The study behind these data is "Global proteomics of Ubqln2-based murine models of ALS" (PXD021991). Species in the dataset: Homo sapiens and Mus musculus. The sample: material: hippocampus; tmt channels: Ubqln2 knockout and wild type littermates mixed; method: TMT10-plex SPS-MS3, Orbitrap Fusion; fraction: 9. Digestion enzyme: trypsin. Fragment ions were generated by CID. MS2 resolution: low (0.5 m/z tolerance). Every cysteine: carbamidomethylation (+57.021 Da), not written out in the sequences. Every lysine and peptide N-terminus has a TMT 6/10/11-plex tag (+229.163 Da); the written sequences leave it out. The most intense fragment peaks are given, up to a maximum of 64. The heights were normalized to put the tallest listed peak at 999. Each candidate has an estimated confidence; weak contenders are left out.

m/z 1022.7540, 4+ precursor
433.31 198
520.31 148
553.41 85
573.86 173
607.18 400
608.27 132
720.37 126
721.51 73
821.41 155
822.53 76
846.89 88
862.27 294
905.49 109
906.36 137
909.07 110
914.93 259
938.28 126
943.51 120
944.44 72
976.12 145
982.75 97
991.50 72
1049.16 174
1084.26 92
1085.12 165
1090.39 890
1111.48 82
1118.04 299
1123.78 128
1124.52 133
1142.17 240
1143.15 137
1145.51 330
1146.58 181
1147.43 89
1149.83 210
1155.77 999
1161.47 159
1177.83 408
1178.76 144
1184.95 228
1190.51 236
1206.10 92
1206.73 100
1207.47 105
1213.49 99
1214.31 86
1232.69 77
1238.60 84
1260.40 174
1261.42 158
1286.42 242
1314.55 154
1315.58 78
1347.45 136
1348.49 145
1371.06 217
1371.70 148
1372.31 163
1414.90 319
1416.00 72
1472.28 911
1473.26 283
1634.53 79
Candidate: STSENKEEDMLSGTEADAGCGLSDPNLTLSSGK - 99%
Precursor error: +1.2 ppm | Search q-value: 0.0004 | Organism: Mus musculus | Measured neutral mass: 4086.987 Da | Order taken from the database: S1-K6, E7-S12, T14-E15, P25-L27, G32-K33
Peak identities: 1472.28 is b24 2+, 1177.83 is b18 2+, 607.18 is y4, 1145.51 is y9, 1414.90 is b23 2+, 1286.42 is b20 2+, 1142.17 is b17 2+, 1371.06 is b22 2+, 433.31 is y2, 1146.58 is y9 M+1, 1260.40 is y10, 1049.16 is b15 2+, 1261.42 is y10 M+1, 821.41 is y6, 1314.55 is b21 2+, 520.31 is y3, 1348.49 is y11 M+1, 1347.45 is y11, 608.27 is y4 M+1, 720.37 is y5, 905.49 is b12 2+, 1206.10 is b19 2+, 1084.26 is b16 2+, 553.41 is b6 2+, 1111.48 is y20 2+, 1634.53 is b27 2+, 822.53 is y6 M+1, 721.51 is y5 M+1